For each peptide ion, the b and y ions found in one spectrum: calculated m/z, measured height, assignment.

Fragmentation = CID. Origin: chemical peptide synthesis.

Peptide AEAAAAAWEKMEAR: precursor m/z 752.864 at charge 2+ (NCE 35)
```
246.156|23 = y2
272.124|15 = b3
343.161|8 = b4
375.199|7 = y3
414.198|11 = b5
475.232|5 = y7^2+
485.235|17 = b6
500.248|1 = b10^2+
506.239|24 = y4
510.750|8 = y8^2+
546.269|16 = y9^2+
556.273|13 = b7
581.787|30 = y10^2+
617.306|35 = y11^2+
630.290|3 = b12^2+
634.334|44 = y5
652.824|95 = y12^2+
665.808|3 = b13^2+
717.346|11 = y13^2+
742.352|8 = b8
763.377|43 = y6
871.394|13 = b9
949.456|100 = y7
999.489|4 = b10
1020.493|95 = y8
1091.530|71 = y9
1130.530|10 = b11
1162.567|37 = y10
1233.604|5 = y11
1259.573|36 = b12
1304.642|6 = y12
1330.610|6 = b13
```

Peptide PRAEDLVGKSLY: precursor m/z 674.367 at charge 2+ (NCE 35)
```
254.161|2 = b2
295.165|2 = y2
325.198|1 = b3
382.197|2 = y3
454.241|8 = b4
483.772|18 = b9^2+
510.292|16 = y4
527.288|47 = b10^2+
567.314|22 = y5
569.268|60 = b5
583.830|96 = b11^2+
625.841|2 = y11^2+
666.382|2 = y6
682.352|21 = b6
779.466|19 = y7
781.420|100 = b7
838.442|37 = b8
894.493|4 = y8
966.537|46 = b9
1053.569|2 = b10
1094.573|2 = y10
```

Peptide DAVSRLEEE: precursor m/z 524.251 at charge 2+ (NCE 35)
```
148.060|2 = y1
187.071|12 = b2
277.103|26 = y2
286.140|22 = b3
373.172|5 = b4
386.203|2 = b7^2+
406.146|10 = y3
431.219|61 = y7^2+
450.725|19 = b8^2+
466.738|4 = y8^2+
529.273|4 = b5
642.357|26 = b6
675.331|11 = y5
762.363|89 = y6
771.400|100 = b7
861.431|25 = y7
900.442|63 = b8
```

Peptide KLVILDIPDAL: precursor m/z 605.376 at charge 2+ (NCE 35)
```
203.139|2 = y2
242.186|1 = b2
284.215|8 = b5^2+
341.255|4 = b3
341.729|2 = b6^2+
398.271|3 = b7^2+
415.219|78 = y4
446.797|1 = b8^2+
454.339|16 = b4
504.310|5 = b9^2+
528.303|16 = y5
539.829|44 = b10^2+
567.423|30 = b5
643.330|13 = y6
682.450|18 = b6
756.414|16 = y7
795.534|100 = b7
869.498|5 = y8
892.587|2 = b8
968.566|3 = y9
1007.614|8 = b9
1078.651|15 = b10
```

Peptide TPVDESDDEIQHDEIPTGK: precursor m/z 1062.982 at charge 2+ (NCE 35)
```
402.235|78 = y4
413.203|3 = b4
515.319|11 = y5
542.246|9 = b5
629.278|3 = b6
633.820|3 = y11^2+
644.361|15 = y6
683.792|3 = b12^2+
691.333|2 = y12^2+
741.305|7 = b13^2+
744.305|18 = b7
759.388|18 = y7
792.363|6 = y14^2+
856.884|18 = y15^2+
859.332|20 = b8
862.368|4 = b15^2+
896.447|27 = y8
910.895|4 = b16^2+
914.398|26 = y16^2+
961.419|9 = b17^2+
963.932|31 = y17^2+
988.374|21 = b9
989.929|9 = b18^2+
1012.458|16 = y18^2+
1024.506|25 = y9
1101.458|7 = b10
1137.590|12 = y10
1229.517|11 = b11
1266.632|24 = y11
1366.576|10 = b12
1381.659|20 = y12
1481.603|18 = b13
1496.686|6 = y13
1583.718|20 = y14
1610.645|13 = b14
1712.761|3 = y15
1723.729|100 = b15
1827.788|1 = y16
1926.856|1 = y17
```